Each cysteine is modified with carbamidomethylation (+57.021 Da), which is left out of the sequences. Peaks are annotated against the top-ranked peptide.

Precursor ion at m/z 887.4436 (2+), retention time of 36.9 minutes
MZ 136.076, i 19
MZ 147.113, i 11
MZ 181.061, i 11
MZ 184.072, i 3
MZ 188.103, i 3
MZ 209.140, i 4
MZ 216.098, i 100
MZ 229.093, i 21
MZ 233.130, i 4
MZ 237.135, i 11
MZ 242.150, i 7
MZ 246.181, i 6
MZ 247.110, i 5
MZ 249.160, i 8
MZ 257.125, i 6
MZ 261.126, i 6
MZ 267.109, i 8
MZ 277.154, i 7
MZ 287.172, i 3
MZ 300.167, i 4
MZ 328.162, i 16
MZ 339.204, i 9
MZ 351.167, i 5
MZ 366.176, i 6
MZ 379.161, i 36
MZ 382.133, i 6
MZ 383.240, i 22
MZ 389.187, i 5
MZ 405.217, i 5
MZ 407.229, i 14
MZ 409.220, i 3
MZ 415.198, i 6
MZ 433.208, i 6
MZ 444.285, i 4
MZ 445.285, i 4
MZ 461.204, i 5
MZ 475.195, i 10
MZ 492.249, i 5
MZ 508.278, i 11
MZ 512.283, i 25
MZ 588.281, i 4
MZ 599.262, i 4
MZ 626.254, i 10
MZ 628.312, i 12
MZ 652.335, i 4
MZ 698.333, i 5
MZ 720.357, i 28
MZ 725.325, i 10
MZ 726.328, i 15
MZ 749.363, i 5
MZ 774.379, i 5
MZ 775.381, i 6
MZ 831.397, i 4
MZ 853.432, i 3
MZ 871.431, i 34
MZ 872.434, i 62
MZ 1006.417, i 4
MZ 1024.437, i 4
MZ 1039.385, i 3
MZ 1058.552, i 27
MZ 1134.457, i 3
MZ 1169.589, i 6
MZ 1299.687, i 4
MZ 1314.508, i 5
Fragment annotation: 147.113 y1 +K, 407.229 y3 +PY, 508.278 y4 +T, 720.357 y6 +PD, 1058.552 y9 +PLQ, 1299.687 y11 +LQ, 229.093 b2 +NN, 328.162 b3 +V, 475.195 b4 +M[+15.9949], 588.281 b5 +L, 831.397 y7-NH3, 1169.589 y10-NH3, 698.333 b6-H2O, 300.167 a3, 339.204 internal LQP, 389.187 internal M[+15.9949]LQ, 652.335 internal PLQPDT, 136.076 imm Y
Call: NNVM[+15.9949]LQPLQPDTPYK 0.99
Formula: C78H124N20O25S
Calculated mass: 1772.8767 Da
Error: -2.3 ppm
Explained intensity: 28%
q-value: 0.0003
Precursor neutral mass: 1772.873 Da

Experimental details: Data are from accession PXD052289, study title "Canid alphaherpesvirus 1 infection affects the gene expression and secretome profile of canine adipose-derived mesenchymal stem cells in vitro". Taxonomy: Canis lupus familiaris. Experimental condition: material: secretome (conditioned medium) of adipose-derived mesenchymal stem cells; medium: DMEM low glucose. The proteins underwent trypsin digestion. Acquisition instrument: Q Exactive Plus.